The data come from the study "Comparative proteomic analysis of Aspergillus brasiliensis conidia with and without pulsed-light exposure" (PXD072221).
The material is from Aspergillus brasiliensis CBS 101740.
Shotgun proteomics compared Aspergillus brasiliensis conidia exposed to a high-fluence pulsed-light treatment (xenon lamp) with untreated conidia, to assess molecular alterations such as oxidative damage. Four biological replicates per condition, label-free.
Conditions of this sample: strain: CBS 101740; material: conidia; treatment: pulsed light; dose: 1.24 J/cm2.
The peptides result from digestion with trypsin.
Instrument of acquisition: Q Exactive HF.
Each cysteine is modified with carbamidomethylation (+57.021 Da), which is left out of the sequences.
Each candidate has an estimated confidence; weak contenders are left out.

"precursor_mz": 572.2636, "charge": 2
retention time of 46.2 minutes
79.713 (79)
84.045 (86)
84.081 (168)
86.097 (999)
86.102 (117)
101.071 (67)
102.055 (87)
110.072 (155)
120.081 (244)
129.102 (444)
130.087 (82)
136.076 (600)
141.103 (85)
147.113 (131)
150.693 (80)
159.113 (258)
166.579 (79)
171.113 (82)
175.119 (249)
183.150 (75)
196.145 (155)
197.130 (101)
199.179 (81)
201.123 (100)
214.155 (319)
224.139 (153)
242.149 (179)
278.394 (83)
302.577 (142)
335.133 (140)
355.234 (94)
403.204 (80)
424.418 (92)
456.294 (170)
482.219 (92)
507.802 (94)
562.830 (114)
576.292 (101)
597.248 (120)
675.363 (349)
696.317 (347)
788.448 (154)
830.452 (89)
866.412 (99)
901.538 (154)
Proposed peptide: YNGIVDCFR
Match confidence: confident, 98%
Modifications: only the fixed ones
Molecular formula: C50H74N14O15S
Bonds covered: 6 of 8
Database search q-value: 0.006
From protein: ADP/ATP translocase (ASPBRDRAFT_44794, A0A1L9UFY7)
Residues whose order the peaks leave open: Y1-N2, C7-F8
Fragment matches: imm. L/I (86.097), imm. Y (136.076), y5 (696.317), y1 (175.119), imm. F (120.081), b3 (335.133), y4 (597.248), y7 (866.412), y3 (482.219)